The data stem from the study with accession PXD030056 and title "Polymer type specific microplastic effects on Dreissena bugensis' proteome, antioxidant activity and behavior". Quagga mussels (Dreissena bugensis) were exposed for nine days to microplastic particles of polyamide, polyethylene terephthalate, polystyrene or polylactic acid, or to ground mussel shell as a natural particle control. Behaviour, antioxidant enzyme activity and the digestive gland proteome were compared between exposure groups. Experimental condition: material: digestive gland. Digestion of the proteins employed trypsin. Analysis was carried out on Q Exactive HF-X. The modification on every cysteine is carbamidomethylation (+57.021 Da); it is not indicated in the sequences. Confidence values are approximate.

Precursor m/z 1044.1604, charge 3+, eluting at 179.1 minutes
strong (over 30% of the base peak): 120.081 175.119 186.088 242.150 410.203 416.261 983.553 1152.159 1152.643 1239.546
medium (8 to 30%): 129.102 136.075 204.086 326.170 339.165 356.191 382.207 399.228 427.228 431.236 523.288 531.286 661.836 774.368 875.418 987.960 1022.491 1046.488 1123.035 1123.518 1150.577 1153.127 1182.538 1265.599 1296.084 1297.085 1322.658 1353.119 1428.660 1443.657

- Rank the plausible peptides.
  1) ANIGAILDCLDSLNTMYDKFTQDDIQR (99%)

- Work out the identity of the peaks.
  imm(F) 120.08, imm(Y) 136.08, y1 175.12, b2 186.09, int. IQ 242.15, b4-NH3 339.17, b4 356.19, y3-NH3 399.23, b5-NH3 410.20, y3 416.26, b5 427.23, b6-NH3 523.29, y4 531.29, y6 774.37, y7 875.42, y16(2+) 987.96, y8 1022.49, b19-NH3(2+) 1046.49, y9 1150.58, y20(2+) 1239.55, y10 1265.60, y21(2+) 1296.08, y11 1428.66

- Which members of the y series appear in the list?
  y1, y3, y4, y6, y7, y8, y9, y10, y11, y16, y20 and y21.

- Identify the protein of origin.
  Exocyst complex component 2 (DPMN_178179, A0A9D4EEP1, Dreissena polymorpha), residues 51 to 77.